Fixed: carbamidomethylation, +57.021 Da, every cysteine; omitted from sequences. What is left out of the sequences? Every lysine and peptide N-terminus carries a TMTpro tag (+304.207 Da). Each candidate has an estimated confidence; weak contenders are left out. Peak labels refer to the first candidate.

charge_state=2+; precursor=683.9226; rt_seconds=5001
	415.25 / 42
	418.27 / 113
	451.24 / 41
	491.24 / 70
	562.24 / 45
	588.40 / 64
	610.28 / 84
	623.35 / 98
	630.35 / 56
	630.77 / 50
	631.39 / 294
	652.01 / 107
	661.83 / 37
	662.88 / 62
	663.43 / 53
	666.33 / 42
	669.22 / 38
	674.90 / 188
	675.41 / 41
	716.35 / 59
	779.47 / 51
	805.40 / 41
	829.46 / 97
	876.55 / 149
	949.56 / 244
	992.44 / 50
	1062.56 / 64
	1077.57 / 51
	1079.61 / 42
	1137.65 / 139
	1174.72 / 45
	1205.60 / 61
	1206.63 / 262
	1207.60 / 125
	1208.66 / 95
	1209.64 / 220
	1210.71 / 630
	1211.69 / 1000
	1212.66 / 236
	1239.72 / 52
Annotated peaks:
ion	m/z
y6+	779.47
y8+	949.56
b1+	418.27
b3+	588.40
b4+	716.35
b5+	829.46
b6+	992.44
b7+	1079.61
b7-NH3+	1062.56
b8-H2O+	1174.72
prec-H2O++	674.90
Call: LGIQLYSLR
Posterior probability: 99%
Runners-up: -
Modified residues: only the fixed ones; Elemental formula: C57[13C]7H108N14[15N]2O16; Precursor error: +0.1 ppm; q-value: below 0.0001; Residues the ladder does not order: G2-I3, L8-R9

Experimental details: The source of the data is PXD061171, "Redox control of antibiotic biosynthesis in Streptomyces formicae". The origin of the sample is Streptomyces formicae. Experimental condition: material: whole-cell biomass; medium: SFM agar; time: 5 days growth. The digest was prepared with trypsin. MS instrument: Orbitrap Eclipse | fragmentation: CID. The fragment scans are low resolution (about ±0.5 m/z).